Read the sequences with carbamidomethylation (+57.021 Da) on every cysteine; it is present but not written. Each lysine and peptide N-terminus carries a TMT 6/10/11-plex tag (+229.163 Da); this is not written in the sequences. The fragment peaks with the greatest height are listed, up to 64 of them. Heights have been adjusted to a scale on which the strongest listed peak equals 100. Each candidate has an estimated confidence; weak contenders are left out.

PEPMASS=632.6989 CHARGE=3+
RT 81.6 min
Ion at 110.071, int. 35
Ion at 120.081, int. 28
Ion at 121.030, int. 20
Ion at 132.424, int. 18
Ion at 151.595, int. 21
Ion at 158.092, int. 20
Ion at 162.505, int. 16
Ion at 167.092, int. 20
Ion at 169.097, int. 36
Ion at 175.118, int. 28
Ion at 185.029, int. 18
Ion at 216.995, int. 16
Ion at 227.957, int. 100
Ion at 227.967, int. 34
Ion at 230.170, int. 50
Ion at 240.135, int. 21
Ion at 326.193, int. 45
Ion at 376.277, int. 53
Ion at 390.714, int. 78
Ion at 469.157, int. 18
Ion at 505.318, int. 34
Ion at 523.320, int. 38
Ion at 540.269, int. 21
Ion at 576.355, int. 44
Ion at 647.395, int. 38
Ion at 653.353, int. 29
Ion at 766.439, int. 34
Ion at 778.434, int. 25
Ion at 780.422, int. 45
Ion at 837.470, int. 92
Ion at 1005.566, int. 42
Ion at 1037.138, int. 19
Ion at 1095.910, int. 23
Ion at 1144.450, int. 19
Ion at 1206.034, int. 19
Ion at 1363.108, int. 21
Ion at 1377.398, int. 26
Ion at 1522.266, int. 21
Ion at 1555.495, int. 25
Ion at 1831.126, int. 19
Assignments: 376.28 y1 | 505.32 y2 | 576.36 y3 | 647.40 y4 | 778.43 y5 | 540.27 b2 | 653.35 b3 | 766.44 b4 | 837.47 b5 | 1005.57 b7 | 240.14 internal APA | 230.17 tag ion
First choice: YM(+15.99)ILAPAIMAAEK
Confidence: 0.99
Mods: oxidation on M2; Calculated mass: 1895.0666 Da; Precursor mass error: +4.4 ppm; Protein: Isoform 11e of Myosin heavy chain, muscle (Mhc, P05661-13); Position in protein: 723-735; Protein's organism: Drosophila melanogaster; Residues whose order the peaks leave open: Y1-M2, P6-A7

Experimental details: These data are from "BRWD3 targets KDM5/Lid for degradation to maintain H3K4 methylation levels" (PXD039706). Organism(s): Drosophila melanogaster. The sample: material: embryos; time: 18-24 h after egg laying; extract: anti-HA immunoprecipitation; mixed conditions: BRWD3-HA IP and Oregon-R control IP, 3 replicates each. Cleavage enzyme: trypsin. The peptide ions were fragmented by HCD; the mass spectrometer was Orbitrap Fusion.